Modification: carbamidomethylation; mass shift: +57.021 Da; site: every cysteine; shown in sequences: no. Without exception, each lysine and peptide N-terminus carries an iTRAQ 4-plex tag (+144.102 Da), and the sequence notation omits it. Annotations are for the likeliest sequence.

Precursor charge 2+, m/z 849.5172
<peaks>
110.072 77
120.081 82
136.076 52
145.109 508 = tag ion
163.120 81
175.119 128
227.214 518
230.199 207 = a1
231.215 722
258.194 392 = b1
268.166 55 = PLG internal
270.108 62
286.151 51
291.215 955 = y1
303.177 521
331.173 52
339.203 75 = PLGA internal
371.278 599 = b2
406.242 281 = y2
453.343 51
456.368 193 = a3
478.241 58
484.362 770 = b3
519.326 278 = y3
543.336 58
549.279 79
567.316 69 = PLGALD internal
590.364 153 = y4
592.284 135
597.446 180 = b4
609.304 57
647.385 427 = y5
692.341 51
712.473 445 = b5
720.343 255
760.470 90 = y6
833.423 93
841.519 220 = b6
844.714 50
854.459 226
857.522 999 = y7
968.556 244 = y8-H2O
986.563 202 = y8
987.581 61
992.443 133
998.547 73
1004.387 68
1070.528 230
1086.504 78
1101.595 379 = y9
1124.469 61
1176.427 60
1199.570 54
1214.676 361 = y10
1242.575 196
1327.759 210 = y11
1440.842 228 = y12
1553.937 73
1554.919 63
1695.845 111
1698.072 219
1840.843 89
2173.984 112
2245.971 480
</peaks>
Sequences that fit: {"ILLLDEPLGALDK": "high, 99%"}
Formula: C73[13C]6H136N16[15N]2O22 | Explained intensity: 60% | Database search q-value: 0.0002 | Order not fixed by the main ion series: none

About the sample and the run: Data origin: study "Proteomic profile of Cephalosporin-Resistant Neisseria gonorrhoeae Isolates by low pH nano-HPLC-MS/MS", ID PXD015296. organism=Neisseria gonorrhoeae. Recorded for this sample: material: cells; medium: GC agar; time: 20 h growth; extract: whole-cell lysate, tryptic peptides; itraq channels: reference strain ATCC 49226 (114) and three cephalosporin-resistant clinical isolates (115, 116, 117). The digesting enzyme was trypsin. The mass spectrometer was Q Exactive.